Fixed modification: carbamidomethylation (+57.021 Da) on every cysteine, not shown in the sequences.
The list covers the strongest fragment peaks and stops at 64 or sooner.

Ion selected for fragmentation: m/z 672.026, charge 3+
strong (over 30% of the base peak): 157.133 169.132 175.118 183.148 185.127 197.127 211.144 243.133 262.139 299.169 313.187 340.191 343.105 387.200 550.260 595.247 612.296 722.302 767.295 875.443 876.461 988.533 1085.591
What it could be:
  INALESSLTPLSDQALVDK, 90%
Chemical formula: C87H148N22O32; Bonds covered: 5 of 18; Source protein: Protein translocase subunit SecA (secA, A0A0K2G7Q5); Organism: Nitrospira moscoviensis; Measured neutral mass: 2013.056 Da
Explained peaks:
m/z 875.443: y8
m/z 1085.591: y10
m/z 299.169: b3
m/z 988.533: y9
m/z 262.139: y2

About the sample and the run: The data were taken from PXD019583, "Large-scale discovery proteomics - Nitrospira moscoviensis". Biological source: Nitrospira moscoviensis. Sample conditions: run type: fraction series; strain: M-1; genome: NZ_CP011801.1; material: cells; medium: NOB mineral salts medium with nitrite; setting: membrane bioreactor, steady state; extract: soluble protein fraction, high pH reversed-phase fractionated; fraction: high pH fraction 5. enzyme=trypsin. Spectra from Q Exactive.